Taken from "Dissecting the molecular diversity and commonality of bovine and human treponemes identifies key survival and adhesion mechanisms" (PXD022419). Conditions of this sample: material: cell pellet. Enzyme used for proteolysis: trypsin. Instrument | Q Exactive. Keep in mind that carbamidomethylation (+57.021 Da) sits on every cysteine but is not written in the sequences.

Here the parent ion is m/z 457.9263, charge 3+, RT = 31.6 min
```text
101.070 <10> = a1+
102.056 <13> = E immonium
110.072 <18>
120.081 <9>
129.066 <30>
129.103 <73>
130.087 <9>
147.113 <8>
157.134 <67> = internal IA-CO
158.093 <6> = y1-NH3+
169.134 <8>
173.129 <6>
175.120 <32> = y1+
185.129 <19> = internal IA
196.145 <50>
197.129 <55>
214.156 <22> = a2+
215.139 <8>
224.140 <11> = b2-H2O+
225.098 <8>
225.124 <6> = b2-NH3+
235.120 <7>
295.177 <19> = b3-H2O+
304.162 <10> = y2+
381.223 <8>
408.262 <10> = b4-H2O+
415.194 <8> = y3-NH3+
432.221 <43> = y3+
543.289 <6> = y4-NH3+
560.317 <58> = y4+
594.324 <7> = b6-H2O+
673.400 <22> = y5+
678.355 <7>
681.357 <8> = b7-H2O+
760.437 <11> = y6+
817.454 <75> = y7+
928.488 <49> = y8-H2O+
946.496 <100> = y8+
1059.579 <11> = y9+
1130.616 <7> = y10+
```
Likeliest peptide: QIAIEGSLKQER
Assignment confidence: 0.99
Modifications: none; Elemental formula: C58H102N18O20; Calculated monoisotopic mass: 1370.7518 Da; Precursor error: +3.9 ppm; Matched intensity: 67%; Bond coverage: 10 of 11; Protein: Single-stranded DNA-binding protein (ssb, A0A5C0R971); Measured neutral mass: 1370.757 Da